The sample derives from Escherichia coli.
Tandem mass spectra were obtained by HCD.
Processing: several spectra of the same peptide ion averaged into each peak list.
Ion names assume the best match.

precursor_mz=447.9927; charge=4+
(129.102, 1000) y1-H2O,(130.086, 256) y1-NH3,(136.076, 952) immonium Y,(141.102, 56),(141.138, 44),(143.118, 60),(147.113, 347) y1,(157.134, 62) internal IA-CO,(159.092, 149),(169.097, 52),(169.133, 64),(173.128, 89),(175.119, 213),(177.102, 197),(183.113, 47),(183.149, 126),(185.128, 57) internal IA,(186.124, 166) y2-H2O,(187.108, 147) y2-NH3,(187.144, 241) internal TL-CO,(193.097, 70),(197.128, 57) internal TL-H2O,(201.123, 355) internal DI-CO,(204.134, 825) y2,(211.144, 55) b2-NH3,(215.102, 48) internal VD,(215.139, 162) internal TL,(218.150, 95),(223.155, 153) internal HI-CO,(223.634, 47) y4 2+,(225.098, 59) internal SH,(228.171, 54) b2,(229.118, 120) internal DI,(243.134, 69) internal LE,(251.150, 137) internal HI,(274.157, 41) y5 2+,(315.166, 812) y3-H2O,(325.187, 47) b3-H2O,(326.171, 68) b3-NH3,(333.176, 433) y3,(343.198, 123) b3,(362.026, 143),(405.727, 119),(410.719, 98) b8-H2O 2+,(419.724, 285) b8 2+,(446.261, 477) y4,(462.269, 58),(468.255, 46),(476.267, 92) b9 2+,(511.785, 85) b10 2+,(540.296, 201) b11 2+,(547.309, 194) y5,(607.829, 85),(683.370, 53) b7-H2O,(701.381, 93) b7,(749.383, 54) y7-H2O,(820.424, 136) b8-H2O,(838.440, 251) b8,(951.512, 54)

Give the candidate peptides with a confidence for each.
KVDIGTSHIAGYTLEGK [high, 99%]